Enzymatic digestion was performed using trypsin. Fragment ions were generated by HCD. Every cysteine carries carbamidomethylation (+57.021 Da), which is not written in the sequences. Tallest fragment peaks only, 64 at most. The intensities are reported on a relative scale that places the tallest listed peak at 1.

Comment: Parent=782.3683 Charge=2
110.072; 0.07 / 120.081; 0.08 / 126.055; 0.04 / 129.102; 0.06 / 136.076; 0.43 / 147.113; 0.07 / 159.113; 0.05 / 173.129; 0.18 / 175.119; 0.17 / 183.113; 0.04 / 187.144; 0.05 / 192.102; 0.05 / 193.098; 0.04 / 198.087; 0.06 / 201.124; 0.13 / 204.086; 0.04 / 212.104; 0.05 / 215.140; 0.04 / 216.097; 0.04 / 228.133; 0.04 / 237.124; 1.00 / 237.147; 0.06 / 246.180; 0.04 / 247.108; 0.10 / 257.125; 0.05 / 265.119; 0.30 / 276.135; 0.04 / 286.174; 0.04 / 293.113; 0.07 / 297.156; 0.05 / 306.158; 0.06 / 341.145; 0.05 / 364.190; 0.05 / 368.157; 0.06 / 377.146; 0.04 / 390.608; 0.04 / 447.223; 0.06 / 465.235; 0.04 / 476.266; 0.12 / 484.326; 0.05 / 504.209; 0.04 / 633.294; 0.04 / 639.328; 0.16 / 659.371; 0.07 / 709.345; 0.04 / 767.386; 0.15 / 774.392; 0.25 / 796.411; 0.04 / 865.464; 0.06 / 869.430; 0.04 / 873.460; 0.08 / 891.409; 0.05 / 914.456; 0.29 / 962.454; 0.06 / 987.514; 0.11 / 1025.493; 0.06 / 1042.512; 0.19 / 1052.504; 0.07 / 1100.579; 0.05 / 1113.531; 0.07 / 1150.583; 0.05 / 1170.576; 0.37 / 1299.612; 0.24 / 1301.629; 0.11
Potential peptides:
* TYEGAQFQYGIMR | near certain
PTMs: none
Molecular formula: C70H102N18O21S
Calculated mass: 1562.7188 Da
Precursor error: +2.1 ppm
Matched intensity: 58%
Cleavages seen: 9 of 12
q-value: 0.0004
Residues the ladder does not order: T1-Y2, G4-A5, G10-I11
Assigned peaks:
  120.08 imm F
  136.08 imm Y
  175.12 y1
  237.12 a2
  247.11 b2-18
  257.13 int(GAQ)
  265.12 b2
  276.14 int(QF)
  293.11 int(YE)
  306.16 y2
  476.27 y4
  504.21 b5-18
  639.33 y5
  767.39 y6
  914.46 y7
  1025.49 y8-17
  1042.51 y8
  1170.58 y10
  1299.61 y11